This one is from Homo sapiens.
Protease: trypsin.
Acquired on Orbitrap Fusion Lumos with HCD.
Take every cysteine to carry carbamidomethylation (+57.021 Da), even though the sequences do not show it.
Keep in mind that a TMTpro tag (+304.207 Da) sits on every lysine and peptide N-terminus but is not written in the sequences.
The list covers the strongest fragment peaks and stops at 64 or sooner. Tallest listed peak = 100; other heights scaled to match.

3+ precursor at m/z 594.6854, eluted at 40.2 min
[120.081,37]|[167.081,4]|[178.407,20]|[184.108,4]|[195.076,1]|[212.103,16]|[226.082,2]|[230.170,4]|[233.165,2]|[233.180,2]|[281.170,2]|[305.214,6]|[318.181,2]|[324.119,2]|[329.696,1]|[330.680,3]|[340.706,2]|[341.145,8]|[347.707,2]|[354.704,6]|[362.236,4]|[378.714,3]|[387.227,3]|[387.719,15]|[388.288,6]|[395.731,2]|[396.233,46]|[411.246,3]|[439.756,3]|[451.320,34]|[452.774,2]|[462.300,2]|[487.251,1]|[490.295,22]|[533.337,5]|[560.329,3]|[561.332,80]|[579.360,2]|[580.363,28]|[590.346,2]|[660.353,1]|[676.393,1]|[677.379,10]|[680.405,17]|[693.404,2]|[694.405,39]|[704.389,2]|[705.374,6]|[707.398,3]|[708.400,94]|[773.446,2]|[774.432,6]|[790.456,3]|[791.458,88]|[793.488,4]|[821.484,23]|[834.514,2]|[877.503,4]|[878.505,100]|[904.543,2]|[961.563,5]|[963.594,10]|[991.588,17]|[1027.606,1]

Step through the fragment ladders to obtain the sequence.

The neutral mass is 1781.034 Da for the 3+ precursor at m/z 594.6854.

Beginning at water plus a proton (19.018), read the y ions from the C-terminus:
y1 451.320: +432.302 = K(+304.21)
y2 580.363: +129.043 = E
y3 694.405: +114.042 = N
y4 791.458: +97.053 = P
y5 904.543: +113.085 = L/I
y6 961.563: +57.020 = G
From the last y ion to the whole peptide (MH+): 820.48 = a gap of unknown composition

With a proton (1.007) as the starting point, the b ladder from the N-terminus reads:
b1 362.236: +361.229 = G with the terminal +304.21
b2 490.295: +128.059 = Q
b3 561.332: +71.037 = A
b4 708.400: +147.068 = F
b5 821.484: +113.084 = L/I
b6 878.505: +57.021 = G
b7 991.588: +113.083 = L/I

With a calculated mass of 1781.033 Da, GQAFIGLPNEK is the matched peptide. Telling L from I takes more than these masses.

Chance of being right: 99%
Annotation: b6 = 878.51, b4 = 708.40, y4 = 791.46, b3 = 561.33, y4(2+) = 396.23, y3 = 694.41, immonium F = 120.08, y1 = 451.32, y2 = 580.36, b5 = 821.48, b2 = 490.30, b7 = 991.59, a4 = 680.41, PN internal = 212.10, y4-17(2+) = 387.72, y3-17 = 677.38, a7 = 963.59, PNE internal = 341.15, y4-17 = 774.43, intact tag = 305.21, y6 = 961.56, a3 = 533.34, a5 = 793.49, b1 = 362.24, PN-28 internal = 184.11, y4-18(2+) = 387.23, y4-18 = 773.45, a2 = 462.30, FIG internal = 318.18, y3(2+) = 347.71, y5 = 904.54, y5(2+) = 452.77, y3-18 = 676.39